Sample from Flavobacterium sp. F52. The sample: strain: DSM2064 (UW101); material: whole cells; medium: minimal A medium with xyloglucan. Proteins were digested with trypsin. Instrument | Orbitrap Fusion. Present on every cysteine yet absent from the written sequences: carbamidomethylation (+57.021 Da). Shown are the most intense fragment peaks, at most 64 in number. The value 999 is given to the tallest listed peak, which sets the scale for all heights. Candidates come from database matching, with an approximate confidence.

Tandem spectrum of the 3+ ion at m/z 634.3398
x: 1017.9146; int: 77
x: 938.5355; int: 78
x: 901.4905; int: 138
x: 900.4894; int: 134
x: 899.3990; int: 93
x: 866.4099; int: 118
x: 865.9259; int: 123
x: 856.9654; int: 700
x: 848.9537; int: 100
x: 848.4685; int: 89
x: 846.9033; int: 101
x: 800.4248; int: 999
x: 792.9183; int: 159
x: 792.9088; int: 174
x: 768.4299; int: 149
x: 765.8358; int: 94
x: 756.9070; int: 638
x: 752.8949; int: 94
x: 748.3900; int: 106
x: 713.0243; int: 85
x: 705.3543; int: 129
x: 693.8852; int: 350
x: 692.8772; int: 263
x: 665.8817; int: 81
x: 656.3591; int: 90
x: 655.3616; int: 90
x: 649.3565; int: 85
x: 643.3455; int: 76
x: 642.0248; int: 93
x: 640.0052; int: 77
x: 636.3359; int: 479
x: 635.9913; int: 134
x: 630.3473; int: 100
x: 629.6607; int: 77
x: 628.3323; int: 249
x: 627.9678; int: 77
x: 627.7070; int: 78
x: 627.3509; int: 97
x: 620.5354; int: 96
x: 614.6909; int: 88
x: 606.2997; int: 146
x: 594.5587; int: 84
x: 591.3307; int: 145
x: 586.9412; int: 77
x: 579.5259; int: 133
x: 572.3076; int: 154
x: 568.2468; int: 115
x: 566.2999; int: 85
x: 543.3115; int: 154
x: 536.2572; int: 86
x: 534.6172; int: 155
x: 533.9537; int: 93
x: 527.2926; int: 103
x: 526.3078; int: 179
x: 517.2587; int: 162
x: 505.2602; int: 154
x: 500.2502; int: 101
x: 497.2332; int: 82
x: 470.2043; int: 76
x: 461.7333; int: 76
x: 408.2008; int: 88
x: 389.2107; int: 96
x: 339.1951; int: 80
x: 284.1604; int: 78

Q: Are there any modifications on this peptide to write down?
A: No modification to report.

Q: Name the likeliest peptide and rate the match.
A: TSISQLGEFGLIEHLTR
Confidence: very high, 99%

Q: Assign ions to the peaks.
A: 284.1604 (b3-H2O+), 517.2587 (b5+), 526.3078 (y4+), 533.9537 (y14+++), 543.3115 (y9++), 628.3323 (parent-H2O+++), 630.3473 (b6+), 636.3359 (y11++), 655.3616 (y5+), 692.8772 (y12++), 756.9070 (y13++), 768.4299 (y6+), 800.4248 (y14++), 848.4685 (y15-NH3++), 856.9654 (y15++), 900.4894 (y16++), 938.5355 (y8+)